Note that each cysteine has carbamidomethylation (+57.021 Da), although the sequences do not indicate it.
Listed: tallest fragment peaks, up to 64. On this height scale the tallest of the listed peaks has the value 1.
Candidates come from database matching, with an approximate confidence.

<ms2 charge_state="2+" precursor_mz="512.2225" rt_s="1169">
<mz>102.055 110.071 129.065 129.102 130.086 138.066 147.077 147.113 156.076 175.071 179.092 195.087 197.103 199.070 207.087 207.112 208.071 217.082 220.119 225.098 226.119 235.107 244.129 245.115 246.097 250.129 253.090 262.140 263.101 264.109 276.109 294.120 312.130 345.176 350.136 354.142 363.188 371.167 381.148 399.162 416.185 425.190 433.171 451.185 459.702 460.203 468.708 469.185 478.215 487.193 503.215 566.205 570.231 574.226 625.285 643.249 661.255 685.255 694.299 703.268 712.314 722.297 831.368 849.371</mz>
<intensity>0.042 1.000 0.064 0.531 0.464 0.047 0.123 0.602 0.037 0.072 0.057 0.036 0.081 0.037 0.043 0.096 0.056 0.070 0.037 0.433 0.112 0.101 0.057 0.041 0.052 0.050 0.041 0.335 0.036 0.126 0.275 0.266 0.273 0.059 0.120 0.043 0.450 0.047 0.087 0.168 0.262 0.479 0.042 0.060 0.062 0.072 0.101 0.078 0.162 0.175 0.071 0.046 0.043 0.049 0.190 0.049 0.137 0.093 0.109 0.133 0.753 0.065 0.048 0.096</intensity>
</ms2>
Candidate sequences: {"SSHSFDTDK": "almost certain"}
Mods: none
Precursor mass error: -0.1 ppm
Explained intensity: 84%
Bonds covered: 8 of 8
Observed mass: 1022.430 Da
Annotated peaks: Imm-H at 110.071, y1-H2O at 129.102, y1-NH3 at 130.086, a2 at 147.077, y1 at 147.113, b2 at 175.071, int SH-CO at 197.103, int DT-H2O at 199.070, int SH-H2O at 207.087, int SF-CO at 207.112, int DT at 217.082, int SH at 225.098, int SF at 235.107, y2-H2O at 244.129, y2-NH3 at 245.115, y2 at 262.140, int FD at 263.101, b3-H2O at 294.120, b3 at 312.130, y3-H2O at 345.176, int SFD at 350.136, y3 at 363.188, a4 at 371.167, b4-H2O at 381.148, b4 at 399.162, y7-H2O++ at 416.185, y7++ at 425.190, int SFDT at 451.185, y8-H2O++ at 459.702, y4-H2O at 460.203, y8++ at 468.708, y4 at 478.215, int HSFD at 487.193, precursor-H2O++ at 503.215, y5 at 625.285, b6-H2O at 643.249, b6 at 661.255, y6-H2O at 694.299, y6 at 712.314, y7-H2O at 831.368, y7 at 849.371

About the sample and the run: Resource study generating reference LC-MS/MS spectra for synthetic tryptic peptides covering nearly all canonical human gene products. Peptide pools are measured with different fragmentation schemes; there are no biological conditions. The sample: run type: standard. For these spectra the fragmentation method was HCD. Origin: chemical peptide synthesis.